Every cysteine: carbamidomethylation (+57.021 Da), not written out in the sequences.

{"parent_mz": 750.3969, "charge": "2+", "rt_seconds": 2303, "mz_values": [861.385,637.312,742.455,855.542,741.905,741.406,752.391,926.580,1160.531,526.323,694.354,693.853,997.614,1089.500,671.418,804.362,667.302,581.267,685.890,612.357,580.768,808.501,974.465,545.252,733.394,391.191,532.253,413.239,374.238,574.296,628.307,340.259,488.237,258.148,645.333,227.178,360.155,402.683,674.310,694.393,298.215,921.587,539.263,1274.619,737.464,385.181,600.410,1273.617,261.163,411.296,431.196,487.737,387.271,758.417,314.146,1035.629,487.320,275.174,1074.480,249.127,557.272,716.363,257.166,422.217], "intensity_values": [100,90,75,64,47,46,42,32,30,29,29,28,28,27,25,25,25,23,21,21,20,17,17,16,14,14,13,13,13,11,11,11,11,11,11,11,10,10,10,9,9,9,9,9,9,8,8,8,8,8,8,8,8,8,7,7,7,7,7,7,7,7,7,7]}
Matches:
  LLLADIGHFESER, probability 0.95
Chemical formula: C67H106N18O21
Theoretical neutral mass: 1498.7780 Da
Mass error: +0.8 ppm
Bonds covered: 9 of 12
Observed mass: 1498.779 Da
Order not shown by the fragments: F9-E10, S11-R13
Assigned peaks: b2 at 227.18; b3 at 340.26; y3 at 391.19; y6^2 at 402.68; b4 at 411.30; LLAD internal at 413.24; y7^2 at 431.20; y8^2 at 487.74; b5 at 526.32; y9^2 at 545.25; y10^2 at 580.77; y10^2 isotope at 581.27; y11-H2O^2 at 628.31; y11^2 at 637.31; y5 at 667.30; y12^2 at 693.85; y12^2 isotope at 694.35; y6 at 804.36; y7 at 861.39; y8 at 974.47; y9 at 1089.50; y10 at 1160.53; y11 at 1273.62; y11 isotope at 1274.62

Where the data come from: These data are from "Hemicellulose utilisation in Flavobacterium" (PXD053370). The biological source of the sample is Flavobacterium sp. F52. Conditions of this sample: material: whole cells; medium: minimal A medium with glucose. enzyme=trypsin. The instrument in this experiment was Orbitrap Fusion.